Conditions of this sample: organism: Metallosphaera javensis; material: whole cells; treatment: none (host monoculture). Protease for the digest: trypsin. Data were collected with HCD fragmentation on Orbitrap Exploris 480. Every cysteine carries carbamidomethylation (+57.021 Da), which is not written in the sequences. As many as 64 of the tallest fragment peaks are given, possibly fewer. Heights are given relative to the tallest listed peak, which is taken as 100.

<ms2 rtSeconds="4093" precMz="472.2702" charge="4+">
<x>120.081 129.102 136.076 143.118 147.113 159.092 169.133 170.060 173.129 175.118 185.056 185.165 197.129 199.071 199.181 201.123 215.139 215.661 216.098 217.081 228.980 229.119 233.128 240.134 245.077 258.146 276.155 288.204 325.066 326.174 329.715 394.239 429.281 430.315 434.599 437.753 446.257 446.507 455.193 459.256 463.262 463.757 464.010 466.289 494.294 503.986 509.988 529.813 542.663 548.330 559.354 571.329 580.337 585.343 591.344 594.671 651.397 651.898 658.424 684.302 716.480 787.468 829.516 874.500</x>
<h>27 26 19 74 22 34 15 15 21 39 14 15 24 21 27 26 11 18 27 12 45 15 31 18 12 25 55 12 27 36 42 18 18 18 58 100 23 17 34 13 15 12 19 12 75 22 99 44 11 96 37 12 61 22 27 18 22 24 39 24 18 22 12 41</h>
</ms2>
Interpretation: NEDLLK[+14.0157]TALSEVEK[+14.0157]LR (confidence 0.70); else NED[+14.0157]LLKTALSEVEK[+14.0157]LR (confidence 0.10); else NE[+14.0157]DLLKTALSEVEK[+14.0157]LR (confidence 0.05)
Measured neutral mass: 1885.052 Da
Labelled peaks (first sequence):
175.118	y1 +R
288.204	y2 +L
430.315	y3 +K[+14.0157]
215.661	y3^2+
559.354	y4 +E
658.424	y5 +V
329.715	y5^2+
787.468	y6 +E
394.239	y6^2+
874.500	y7 +S
437.753	y7^2+
494.294	y8^2+ +L
529.813	y9^2+ +A
580.337	y10^2+ +T
651.397	y11^2+ +K[+14.0157]
434.599	y11^3+
509.988	y13^3+ +LL
548.330	y14^3+ +D
591.344	y15^3+ +E
216.098	a2
173.129	internal LS-CO
199.071	internal SE-H2O
201.123	internal LS
217.081	internal SE
229.119	internal DL
245.077	internal ED
651.898	y11^2+ 13C